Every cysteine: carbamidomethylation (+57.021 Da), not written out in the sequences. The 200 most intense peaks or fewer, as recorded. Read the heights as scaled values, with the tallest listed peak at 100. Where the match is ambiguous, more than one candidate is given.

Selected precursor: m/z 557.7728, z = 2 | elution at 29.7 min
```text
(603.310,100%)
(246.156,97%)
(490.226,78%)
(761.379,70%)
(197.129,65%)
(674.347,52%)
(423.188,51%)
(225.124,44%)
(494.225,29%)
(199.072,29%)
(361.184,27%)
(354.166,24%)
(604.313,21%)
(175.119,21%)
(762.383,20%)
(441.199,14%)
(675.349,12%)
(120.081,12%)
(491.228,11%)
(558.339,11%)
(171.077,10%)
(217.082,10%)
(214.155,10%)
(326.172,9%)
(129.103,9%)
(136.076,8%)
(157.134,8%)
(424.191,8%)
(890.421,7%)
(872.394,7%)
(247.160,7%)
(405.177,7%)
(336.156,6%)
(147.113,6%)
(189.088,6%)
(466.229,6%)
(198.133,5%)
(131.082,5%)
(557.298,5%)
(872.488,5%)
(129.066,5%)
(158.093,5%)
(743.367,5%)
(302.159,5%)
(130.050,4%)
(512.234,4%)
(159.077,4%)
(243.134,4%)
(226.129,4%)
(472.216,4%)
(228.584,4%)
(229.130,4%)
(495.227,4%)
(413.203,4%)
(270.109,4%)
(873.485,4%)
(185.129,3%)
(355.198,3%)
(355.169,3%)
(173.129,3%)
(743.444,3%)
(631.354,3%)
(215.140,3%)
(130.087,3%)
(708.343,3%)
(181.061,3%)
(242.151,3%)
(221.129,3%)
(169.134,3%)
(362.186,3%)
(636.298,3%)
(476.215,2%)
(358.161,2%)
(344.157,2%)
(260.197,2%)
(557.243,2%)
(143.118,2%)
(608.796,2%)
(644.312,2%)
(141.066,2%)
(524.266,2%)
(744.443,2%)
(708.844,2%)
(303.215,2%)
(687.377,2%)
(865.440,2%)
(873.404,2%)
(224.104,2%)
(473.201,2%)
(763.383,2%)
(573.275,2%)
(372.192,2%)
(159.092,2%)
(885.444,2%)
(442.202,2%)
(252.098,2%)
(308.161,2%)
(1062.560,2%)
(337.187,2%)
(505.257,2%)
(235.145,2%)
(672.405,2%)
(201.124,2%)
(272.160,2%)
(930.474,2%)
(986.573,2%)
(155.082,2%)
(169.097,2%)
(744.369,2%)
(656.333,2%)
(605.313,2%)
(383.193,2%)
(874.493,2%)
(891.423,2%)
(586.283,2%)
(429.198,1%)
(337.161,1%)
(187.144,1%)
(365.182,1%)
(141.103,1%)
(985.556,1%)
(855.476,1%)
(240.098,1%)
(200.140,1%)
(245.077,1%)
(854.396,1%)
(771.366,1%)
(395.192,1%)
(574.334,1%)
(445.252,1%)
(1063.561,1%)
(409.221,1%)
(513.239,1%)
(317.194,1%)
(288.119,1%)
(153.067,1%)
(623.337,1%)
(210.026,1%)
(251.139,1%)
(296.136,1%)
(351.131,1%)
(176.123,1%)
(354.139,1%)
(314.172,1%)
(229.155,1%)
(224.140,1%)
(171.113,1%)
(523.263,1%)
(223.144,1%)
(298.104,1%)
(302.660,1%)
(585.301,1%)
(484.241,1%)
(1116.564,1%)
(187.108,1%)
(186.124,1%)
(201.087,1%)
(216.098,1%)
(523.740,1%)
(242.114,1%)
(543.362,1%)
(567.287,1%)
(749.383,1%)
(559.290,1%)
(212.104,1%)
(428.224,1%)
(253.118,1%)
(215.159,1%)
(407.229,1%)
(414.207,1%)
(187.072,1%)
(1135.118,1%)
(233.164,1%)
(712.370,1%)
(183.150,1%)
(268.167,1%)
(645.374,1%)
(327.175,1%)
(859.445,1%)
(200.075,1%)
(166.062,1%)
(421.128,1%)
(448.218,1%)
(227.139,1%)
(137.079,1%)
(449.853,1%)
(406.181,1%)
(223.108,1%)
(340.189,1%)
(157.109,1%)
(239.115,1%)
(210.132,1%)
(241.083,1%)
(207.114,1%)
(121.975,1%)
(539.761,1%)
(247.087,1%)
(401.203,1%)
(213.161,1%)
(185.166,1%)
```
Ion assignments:
mz,ion
131.08,internal SA-CO
141.07,internal SA-H2O
157.11,y1-H2O
157.13,internal AI-CO
158.09,y1-NH3
159.08,internal SA
175.12,y1
176.12,y1 13C
185.13,internal AI
187.07,internal DA
189.09,internal ES-CO
197.13,a2
198.13,a2 13C
199.07,internal ES-H2O
200.08,internal ES-H2O 13C
207.11,b2-H2O
215.14,internal LE-CO
217.08,internal ES
225.12,b2
226.13,b2 13C
229.13,y2-NH3
243.13,internal LE
245.08,internal ED
246.16,y2
247.16,y2 13C
270.11,internal ESA-H2O
272.16,internal SAI
288.12,internal ESA
302.16,y5(2+)
302.66,y5(2+) 13C
314.17,internal AIE
326.17,a3
327.18,a3 13C
336.16,b3-H2O
337.16,b3-H2O 13C
344.16,y3-NH3
354.17,b3
355.17,b3 13C
358.16,internal IED
361.18,y3
362.19,y3 13C
372.19,y7-H2O(2+)
401.20,internal LESA
413.20,a4
414.21,a4 13C
423.19,b4-H2O
424.19,b4-H2O 13C
429.20,internal AIED
441.20,b4
442.20,b4 13C
472.22,y4-H2O
473.20,y4-NH3
484.24,a5
490.23,y4
491.23,y4 13C
494.23,b5-H2O
495.23,b5-H2O 13C
512.23,b5
513.24,b5 13C
585.30,y5-H2O
586.28,y5-NH3
603.31,y5
604.31,y5 13C
605.31,y5 13C2
656.33,y6-H2O
674.35,y6
675.35,y6 13C
743.37,y7-H2O
744.37,y7-H2O 13C
761.38,y7
762.38,y7 13C
763.38,y7 13C2
890.42,y8
891.42,y8 13C
Plausible peptides:
1. (-17.03)-QLESAIEDAR: confident, 99%
Theoretical neutral mass: 1113.5302 Da
Mass error: +0.7 ppm
Explained intensity: 78%
Bonds covered: 8 of 9
From protein: Outer dense fiber protein 2 (ODF2, Q5BJF6)
Taxon: Homo sapiens
Neutral mass: 1113.531 Da
Stretches of unproven order: Q1-L2

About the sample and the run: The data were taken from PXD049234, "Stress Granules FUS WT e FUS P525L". This one is from Homo sapiens. The sample: material: stress granule immunoprecipitate; genotype: FUS P525L; treatment: anti-GFP pull-down (GFP-G3BP1); stress: sodium arsenite 0.5 mM. Protein cleavage by trypsin. Data were collected with HCD fragmentation on Orbitrap Exploris 480.